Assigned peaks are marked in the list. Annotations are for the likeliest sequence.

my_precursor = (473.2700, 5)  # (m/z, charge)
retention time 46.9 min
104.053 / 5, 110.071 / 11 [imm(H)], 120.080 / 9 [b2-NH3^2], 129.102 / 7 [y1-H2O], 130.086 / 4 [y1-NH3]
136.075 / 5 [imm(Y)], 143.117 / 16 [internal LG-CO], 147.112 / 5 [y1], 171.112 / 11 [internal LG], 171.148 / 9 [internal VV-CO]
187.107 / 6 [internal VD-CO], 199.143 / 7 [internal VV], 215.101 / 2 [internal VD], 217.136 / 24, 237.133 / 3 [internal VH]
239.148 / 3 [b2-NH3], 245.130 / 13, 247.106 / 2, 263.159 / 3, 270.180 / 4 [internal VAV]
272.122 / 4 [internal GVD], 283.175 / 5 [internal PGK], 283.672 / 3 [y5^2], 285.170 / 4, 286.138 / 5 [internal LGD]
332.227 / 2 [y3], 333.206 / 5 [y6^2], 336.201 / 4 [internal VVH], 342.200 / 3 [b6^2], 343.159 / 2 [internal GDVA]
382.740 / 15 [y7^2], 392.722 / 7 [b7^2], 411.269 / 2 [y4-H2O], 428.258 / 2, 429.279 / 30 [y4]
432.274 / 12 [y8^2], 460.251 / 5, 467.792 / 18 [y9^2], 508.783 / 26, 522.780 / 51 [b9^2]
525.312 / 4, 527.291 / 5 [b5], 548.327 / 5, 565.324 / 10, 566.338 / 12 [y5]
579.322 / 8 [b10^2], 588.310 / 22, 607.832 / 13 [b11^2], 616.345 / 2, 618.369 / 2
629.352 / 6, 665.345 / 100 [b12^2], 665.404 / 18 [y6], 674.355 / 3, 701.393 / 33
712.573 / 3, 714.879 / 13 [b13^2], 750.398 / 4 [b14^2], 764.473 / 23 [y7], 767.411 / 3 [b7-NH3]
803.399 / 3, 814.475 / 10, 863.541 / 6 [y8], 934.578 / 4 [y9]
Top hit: VRGVDRTPYLGDVAVVVHPGKK, probability 0.99
Mods: none; Calculated mass: 2361.3281 Da; Cleavages seen: 15 of 21; Protein: Dihydropyrimidinase-related protein 5 (DPYSL5, Q9BPU6); Organism: Homo sapiens; Measured neutral mass: 2361.314 Da; Residues whose order the peaks leave open: V1-D5, P8-Y9, G20-K21

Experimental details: The sample was taken from Homo sapiens. The sample: strain: HEK293; material: cells; method: SILAC labelling; fraction: 05. Peptides were generated by digestion with trypsin. The fragments were produced by HCD.